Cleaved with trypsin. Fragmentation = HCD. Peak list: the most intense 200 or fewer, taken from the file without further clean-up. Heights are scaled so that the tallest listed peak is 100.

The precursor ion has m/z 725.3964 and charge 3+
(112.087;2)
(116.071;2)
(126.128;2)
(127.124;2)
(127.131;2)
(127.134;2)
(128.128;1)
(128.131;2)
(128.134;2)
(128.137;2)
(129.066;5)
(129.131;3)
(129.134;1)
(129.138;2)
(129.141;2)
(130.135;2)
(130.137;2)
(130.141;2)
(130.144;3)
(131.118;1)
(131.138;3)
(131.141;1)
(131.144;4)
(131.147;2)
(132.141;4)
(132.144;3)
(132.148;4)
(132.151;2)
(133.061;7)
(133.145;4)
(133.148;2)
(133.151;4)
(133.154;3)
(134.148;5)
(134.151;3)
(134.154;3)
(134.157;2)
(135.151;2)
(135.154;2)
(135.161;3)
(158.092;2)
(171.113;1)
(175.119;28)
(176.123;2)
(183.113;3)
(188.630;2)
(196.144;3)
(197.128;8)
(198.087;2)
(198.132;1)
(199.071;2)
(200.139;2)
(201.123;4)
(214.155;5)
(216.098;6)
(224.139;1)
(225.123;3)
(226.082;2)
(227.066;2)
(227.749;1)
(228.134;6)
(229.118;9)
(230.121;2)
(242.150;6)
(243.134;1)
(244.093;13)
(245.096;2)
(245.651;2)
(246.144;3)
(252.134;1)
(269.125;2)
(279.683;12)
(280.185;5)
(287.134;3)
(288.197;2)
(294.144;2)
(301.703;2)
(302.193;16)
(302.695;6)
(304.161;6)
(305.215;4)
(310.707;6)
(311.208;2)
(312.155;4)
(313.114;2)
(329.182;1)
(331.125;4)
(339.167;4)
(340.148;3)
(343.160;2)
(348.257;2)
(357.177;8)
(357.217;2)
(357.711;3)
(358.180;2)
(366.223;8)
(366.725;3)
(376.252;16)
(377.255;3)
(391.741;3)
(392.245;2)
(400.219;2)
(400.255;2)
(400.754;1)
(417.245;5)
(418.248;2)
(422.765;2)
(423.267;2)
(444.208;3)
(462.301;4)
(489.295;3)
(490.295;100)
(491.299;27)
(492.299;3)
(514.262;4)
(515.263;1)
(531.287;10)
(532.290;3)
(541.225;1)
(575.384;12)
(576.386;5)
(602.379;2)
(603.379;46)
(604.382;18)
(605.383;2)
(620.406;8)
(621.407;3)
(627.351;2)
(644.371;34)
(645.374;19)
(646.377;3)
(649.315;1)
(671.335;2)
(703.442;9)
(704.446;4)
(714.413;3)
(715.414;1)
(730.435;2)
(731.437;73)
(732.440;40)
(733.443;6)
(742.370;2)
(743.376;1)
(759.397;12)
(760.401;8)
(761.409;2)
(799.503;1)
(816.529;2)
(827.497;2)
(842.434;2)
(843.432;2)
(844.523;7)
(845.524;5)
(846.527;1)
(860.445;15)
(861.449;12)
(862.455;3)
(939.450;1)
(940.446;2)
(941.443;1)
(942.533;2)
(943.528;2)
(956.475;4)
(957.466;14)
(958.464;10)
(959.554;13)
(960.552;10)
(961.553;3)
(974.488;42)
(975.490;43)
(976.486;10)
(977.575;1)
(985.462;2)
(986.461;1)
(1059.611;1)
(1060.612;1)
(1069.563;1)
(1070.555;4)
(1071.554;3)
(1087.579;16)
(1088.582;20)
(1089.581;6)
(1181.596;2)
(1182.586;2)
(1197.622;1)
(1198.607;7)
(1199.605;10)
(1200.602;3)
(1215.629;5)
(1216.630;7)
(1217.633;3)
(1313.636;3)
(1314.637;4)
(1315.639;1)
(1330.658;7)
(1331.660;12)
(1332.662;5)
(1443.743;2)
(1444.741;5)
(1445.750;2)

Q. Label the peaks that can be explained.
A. 175.12 y1 +R, 304.16 y2 +E, 417.25 y3 +L, 531.29 y4 +N, 644.37 y5 +L, 759.40 y6 +D, 860.45 y7 +T, 974.49 y8 +N, 1087.58 y9 +I, 1215.63 y10 +Q, 1330.66 y11 +D, 1443.74 y12 +I, 376.25 b1 +[TMTpro]-A, 490.30 b2 +N, 603.38 b3 +L, 731.44 b4 +Q, 844.52 b5 +I, 959.55 b6 +D, 158.09 y1-NH3, 287.13 y2-NH3, 400.22 y3-NH3, 514.26 y4-NH3, 627.35 y5-NH3, 742.37 y6-NH3, 842.43 y7-H2O, 956.48 y8-H2O, 957.47 y8-NH3, 1069.56 y9-H2O, 1070.56 y9-NH3, 1197.62 y10-H2O, 1198.61 y10-NH3, 1313.64 y11-NH3, 714.41 b4-NH3, 827.50 b5-NH3, 348.26 a1, 462.30 a2, 575.38 a3, 703.44 a4, 816.53 a5, 198.09 internal NT-H2O, 200.14 internal NL-CO, 201.12 internal ID-CO, 214.16 internal LQ-CO, 216.10 internal NT, 225.12 internal LE-H2O, 228.13 internal NL, 229.12 internal ID, 242.15 internal LQ, 243.13 internal LE, 244.09 internal DQ, 313.11 internal NTD-H2O, 329.18 internal INT, 331.13 internal NTD, 343.16 internal DLN, 357.18 internal QID, 444.21 internal INTD, 112.09 imm R-NH3, 305.22 cleaved tag, 126.13 tag reporter, 127.12 tag reporter, 127.13 tag reporter, 127.13 tag reporter, 128.13 tag reporter, 128.13 tag reporter, 128.13 tag reporter, 128.14 tag reporter, 129.13 tag reporter, 129.13 tag reporter, 129.14 tag reporter, 129.14 tag reporter, 130.14 tag reporter, 130.14 tag reporter, 130.14 tag reporter, 130.14 tag reporter, 131.14 tag reporter, 131.14 tag reporter, 131.14 tag reporter, 131.15 tag reporter, 132.14 tag reporter, 132.14 tag reporter, 132.15 tag reporter, 132.15 tag reporter, 133.15 tag reporter, 133.15 tag reporter, 133.15 tag reporter, 133.15 tag reporter, 134.15 tag reporter, 134.15 tag reporter, 134.15 tag reporter, 134.16 tag reporter, 135.15 tag reporter, 135.15 tag reporter, 135.16 tag reporter, 176.12 y1 M+1, 230.12 internal ID M+1, 245.10 internal DQ M+1, 358.18 internal QID M+1, 377.26 b1 M+1, 418.25 y3 M+1, 491.30 b2 M+1, 492.30 b2 M+2, 515.26 y4-NH3 M+1, 532.29 y4 M+1, 576.39 a3 M+1, 604.38 b3 M+1, 605.38 b3 M+2, 645.37 y5 M+1, 646.38 y5 M+2, 704.45 a4 M+1, 715.41 b4-NH3 M+1, 732.44 b4 M+1, 733.44 b4 M+2, 743.38 y6-NH3 M+1, 760.40 y6 M+1, 761.41 y6 M+2, 843.43 y7-H2O M+1, 845.52 b5 M+1, 846.53 b5 M+2, 861.45 y7 M+1, 862.46 y7 M+2, 958.46 y8-NH3 M+1, 960.55 b6 M+1, 961.55 b6 M+2, 975.49 y8 M+1, 976.49 y8 M+2, 1071.55 y9-NH3 M+1, 1088.58 y9 M+1, 1089.58 y9 M+2, 1199.61 y10-NH3 M+1, 1200.60 y10-NH3 M+2, 1216.63 y10 M+1, 1217.63 y10 M+2, 1314.64 y11-NH3 M+1, 1315.64 y11-NH3 M+2

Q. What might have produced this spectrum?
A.
1. [TMTpro]-ANLQIDQINTDLNLER [near certain]

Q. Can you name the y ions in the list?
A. y1, y2, y3, y4, y5, y6, y7, y8, y9, y10, y11 and y12.